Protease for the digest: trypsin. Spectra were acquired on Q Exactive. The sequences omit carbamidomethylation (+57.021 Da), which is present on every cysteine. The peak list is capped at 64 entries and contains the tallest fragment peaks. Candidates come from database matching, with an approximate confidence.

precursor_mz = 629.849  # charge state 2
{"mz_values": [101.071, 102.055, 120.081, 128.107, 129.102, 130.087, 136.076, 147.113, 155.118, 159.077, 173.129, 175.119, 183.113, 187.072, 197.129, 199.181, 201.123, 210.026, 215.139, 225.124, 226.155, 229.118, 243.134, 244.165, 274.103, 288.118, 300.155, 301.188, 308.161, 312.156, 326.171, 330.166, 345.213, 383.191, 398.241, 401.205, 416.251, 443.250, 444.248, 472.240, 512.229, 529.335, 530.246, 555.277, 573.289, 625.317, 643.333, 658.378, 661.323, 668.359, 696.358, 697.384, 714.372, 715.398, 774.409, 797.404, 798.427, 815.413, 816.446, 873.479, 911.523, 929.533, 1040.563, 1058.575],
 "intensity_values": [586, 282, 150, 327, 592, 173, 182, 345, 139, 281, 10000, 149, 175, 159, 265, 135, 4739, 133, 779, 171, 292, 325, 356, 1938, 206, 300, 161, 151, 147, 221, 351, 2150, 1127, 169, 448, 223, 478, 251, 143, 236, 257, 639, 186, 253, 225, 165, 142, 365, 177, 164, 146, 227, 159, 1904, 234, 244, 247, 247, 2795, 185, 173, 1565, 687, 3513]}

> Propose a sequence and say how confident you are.
TVELTGEIATPK
Match confidence: 0.99

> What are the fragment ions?
y1 at 147.113, y2 at 244.165, y3 at 345.213, y4 at 416.251, y5 at 529.335, y6 at 658.378, y7 at 715.398, y8 at 816.446, y9 at 929.533, y10 at 1058.575, b2 at 201.123, b3 at 330.166, b4 at 443.250, y1-H2O at 129.102, y1-NH3 at 130.087, y2-H2O at 226.155, y4-H2O at 398.241, y7-H2O at 697.384, y9-H2O at 911.523, y10-H2O at 1040.563, b2-H2O at 183.113, b3-H2O at 312.156, a2 at 173.129, TG internal at 159.077, GE internal at 187.072, LT-H2O internal at 197.129, LT internal at 215.139, EL-H2O internal at 225.124, VE internal at 229.118, EL internal at 243.134, TGE internal at 288.118, GEI internal at 300.155, ELTG internal at 401.205, imm. E at 102.055

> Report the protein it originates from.
UPF0250 protein C7S16_3115 (C7S16_3115, A0AAW9CTU3, Burkholderia thailandensis), residues 7 to 18.

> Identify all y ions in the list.
y1, y2, y3, y4, y5, y6, y7, y8, y9 and y10.

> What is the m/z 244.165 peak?
m/z 244.165 is labelled y2, which refers to the last 2 residues (PK), charge 1+.